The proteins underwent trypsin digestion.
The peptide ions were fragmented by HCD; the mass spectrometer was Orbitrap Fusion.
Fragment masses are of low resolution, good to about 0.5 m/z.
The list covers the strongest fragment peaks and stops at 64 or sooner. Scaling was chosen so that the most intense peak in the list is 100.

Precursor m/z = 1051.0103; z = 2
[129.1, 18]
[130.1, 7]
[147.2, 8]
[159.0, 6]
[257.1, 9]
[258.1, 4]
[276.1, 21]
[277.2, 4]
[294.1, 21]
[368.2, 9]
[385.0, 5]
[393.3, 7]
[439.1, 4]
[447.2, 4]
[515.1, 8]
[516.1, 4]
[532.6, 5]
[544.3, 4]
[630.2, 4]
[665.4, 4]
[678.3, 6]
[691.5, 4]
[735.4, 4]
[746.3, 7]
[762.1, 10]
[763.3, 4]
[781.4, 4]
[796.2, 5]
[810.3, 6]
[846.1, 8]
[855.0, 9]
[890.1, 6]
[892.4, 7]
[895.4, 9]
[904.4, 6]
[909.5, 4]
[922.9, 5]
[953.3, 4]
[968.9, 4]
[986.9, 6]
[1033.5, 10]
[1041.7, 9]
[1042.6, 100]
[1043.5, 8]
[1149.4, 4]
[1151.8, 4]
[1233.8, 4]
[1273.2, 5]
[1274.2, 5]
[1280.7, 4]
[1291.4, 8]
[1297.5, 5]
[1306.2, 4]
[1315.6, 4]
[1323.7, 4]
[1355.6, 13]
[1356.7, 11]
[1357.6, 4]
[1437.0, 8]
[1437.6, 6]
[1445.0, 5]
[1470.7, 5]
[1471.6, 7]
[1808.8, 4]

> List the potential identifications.
#1 QGAQFVDYRPESGSWVFK	0.99

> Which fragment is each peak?
* 294.1 = y2
* 276.1 = y2-H2O
* 129.1 = y1-H2O
* 1355.6 = y11
* 1356.7 = y11+i
* 762.1 = b14^2
* 368.2 = b4-NH3
* 855.0 = b15^2
* 895.4 = b16-H2O^2
* 257.1 = b3
* 147.2 = y1
* 515.1 = b5-NH3
* 393.3 = y3
* 892.4 = b8-NH3
* 746.3 = b7
* 810.3 = y7
* 678.3 = y11^2
* 904.4 = b16^2
* 159.0 = Imm-W
* 986.9 = y17^2
* 922.9 = y15^2
* 385.0 = b4
* 1470.7 = y12
* 909.5 = b8